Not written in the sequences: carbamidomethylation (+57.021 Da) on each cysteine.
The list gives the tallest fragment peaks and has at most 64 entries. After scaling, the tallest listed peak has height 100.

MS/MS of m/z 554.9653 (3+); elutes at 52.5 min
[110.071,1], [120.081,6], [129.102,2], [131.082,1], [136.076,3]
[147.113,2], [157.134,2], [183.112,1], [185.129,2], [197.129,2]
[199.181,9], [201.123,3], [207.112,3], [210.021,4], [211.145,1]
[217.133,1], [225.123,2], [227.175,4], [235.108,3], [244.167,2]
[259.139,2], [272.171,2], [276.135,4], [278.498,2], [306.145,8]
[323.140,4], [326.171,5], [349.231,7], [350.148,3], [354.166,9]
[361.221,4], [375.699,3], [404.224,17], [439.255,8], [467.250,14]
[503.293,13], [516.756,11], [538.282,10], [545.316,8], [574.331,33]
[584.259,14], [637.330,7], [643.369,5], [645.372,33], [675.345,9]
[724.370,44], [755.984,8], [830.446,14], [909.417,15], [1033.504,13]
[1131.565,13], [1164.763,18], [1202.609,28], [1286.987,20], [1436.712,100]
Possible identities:
- LLSFAVSDVADDVRR	almost certain, 99%
Mods: none; Molecular formula: C72H119N21O24; From protein: 26S proteasome non-ATPase regulatory subunit 1 homolog (CHLRE_17g727950v5, A0A2K3CQS9); Taxon: Chlamydomonas reinhardtii; Precursor neutral mass: 1661.874 Da
Fragment ions: y4 = 545.316 | y7 +VAD = 830.446 | y9++ +SD = 516.756 | y10 +V = 1131.565 | y11 +A = 1202.609 | y12++ +F = 675.345 | y13 +S = 1436.712 | b2 +LL = 227.175 | a2 = 199.181 | int(SFA) = 306.145 | F immonium = 120.081

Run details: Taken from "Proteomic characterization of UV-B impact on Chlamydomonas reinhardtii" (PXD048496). The sample originates from Chlamydomonas reinhardtii. Sample details: material: cells, membrane-enriched pellet; treatment: control (UV-B blocked); time: 16 h; medium: High Salt Medium. The enzyme used for digestion was trypsin. Instrument: Q Exactive HF.